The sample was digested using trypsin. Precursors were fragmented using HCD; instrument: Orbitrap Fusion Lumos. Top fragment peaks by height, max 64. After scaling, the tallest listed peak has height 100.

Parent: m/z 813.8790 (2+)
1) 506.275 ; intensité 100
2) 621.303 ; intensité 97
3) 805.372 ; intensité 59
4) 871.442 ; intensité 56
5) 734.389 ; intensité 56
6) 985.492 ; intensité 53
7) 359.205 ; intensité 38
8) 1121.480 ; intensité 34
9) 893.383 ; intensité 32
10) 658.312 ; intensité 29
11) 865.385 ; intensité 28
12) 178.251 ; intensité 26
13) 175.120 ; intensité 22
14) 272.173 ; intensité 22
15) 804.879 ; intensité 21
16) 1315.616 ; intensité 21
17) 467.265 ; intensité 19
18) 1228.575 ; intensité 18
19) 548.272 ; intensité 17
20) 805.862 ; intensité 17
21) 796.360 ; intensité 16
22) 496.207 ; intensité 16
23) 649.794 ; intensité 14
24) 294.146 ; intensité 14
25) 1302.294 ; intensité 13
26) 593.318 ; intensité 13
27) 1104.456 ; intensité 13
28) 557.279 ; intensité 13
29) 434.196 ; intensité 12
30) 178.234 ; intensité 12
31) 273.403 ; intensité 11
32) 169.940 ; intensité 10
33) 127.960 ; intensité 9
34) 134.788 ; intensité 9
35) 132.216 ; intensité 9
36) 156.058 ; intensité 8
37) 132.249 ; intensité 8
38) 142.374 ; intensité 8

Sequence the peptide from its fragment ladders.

The precursor is at m/z 813.8790, its charge is 2+, and its neutral mass is 1625.743 Da.

Here is the y series, read from the C-terminus and starting from water plus a proton (19.018):
y1 175.120: +156.102 = R
y2 272.173: +97.053 = P
y3 359.205: +87.032 = S
y4 506.275: +147.070 = F
y5 621.303: +115.028 = D
y6 734.389: +113.086 = L/I
y7 871.442: +137.053 = H
y8 985.492: +114.050 = N
y10 1228.575: +243.083 = a gap that could be D + Q, or E + N, or G + W
y11 1315.616: +87.041 = S
Last y -> MH+ (whole peptide): 311.13 = a stretch that the mass alone does not identify

Starting from a proton (1.007), the b series reads from the N-terminus:
b? 893.383: +892.376 = a stretch that the mass alone does not identify
b? 1121.480: +228.097 = a gap that could be D + L/I, or E + V, or M + P, or N + N

Together the steps give [311.13 Da]S[243.083 Da]NHLDFSPR, with each open stretch written as its mass. Mass does not tell L from I, so L stands for either.

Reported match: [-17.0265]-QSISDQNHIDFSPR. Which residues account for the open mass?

Gap 311.13 -> [-17.0265]-QSI (311.148)
Gap 243.083 -> DQ (243.086)
Its calculated mass is 1625.743 Da, and the precursor gives 1625.743.

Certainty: 99%
Fragment ions:
* 175.120 = y1
* 272.173 = y2
* 294.146 = b3-H2O
* 359.205 = y3
* 496.207 = b5-H2O
* 506.275 = y4
* 548.272 = y9-H2O(2+)
* 557.279 = y9(2+)
* 621.303 = y5
* 649.794 = y11-NH3(2+)
* 658.312 = y11(2+)
* 734.389 = y6
* 804.879 = precursor-H2O(2+)
* 805.372 = precursor-NH3(2+)
* 865.385 = a8
* 871.442 = y7
* 893.383 = b8
* 985.492 = y8
* 1104.456 = b10-NH3
* 1121.480 = b10
* 1228.575 = y10
* 1315.616 = y11